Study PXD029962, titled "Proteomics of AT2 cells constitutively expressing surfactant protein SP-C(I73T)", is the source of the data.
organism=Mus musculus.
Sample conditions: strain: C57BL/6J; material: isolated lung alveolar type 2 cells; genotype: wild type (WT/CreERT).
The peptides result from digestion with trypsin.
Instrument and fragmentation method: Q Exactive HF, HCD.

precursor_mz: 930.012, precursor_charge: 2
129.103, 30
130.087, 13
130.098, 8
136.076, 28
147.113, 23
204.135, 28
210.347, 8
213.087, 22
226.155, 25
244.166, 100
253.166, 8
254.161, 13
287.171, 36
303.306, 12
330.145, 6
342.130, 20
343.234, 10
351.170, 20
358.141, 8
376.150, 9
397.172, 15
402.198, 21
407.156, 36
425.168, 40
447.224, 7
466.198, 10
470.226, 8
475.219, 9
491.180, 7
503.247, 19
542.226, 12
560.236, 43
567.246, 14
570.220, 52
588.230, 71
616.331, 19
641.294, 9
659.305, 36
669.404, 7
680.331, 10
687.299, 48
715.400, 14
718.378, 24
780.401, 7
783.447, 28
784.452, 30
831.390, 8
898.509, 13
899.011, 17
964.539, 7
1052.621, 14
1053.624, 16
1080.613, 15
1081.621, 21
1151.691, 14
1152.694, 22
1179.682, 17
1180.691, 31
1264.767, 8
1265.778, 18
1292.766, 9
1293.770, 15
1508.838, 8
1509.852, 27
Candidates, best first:
1) IRVNSVNPTVVLTDM[Oxidation]GK (prob. 0.99)
Explained intensity: 31%
Cleavages seen: 9 of 16
Protein match: Carbonyl reductase [NADPH] 2 (Cbr2, P08074)
Residues: 172-188
Organism: Mus musculus
Precursor neutral mass: 1858.009 Da
Order not shown by the fragments: I1-V6, P8-V10
Fragment annotation: y1-H2O at 129.103; y1-NH3 at 130.087; y1 at 147.113; y2 at 204.135; b2-NH3 at 253.166; y3-CH4SO at 287.171; y3 at 351.170; y4-CH4SO at 402.198; y4 at 466.198; y5-CH4SO at 503.247; y5 at 567.246; y6-CH4SO at 616.331; b6 at 669.404; y6 at 680.331; y7-CH4SO at 715.400; b7 at 783.447; a10 at 1052.621; a10 iso1 at 1053.624; b10 at 1080.613; a11 at 1151.691; b11 at 1179.682; a12 at 1264.767; b12 at 1292.766; b14 at 1508.838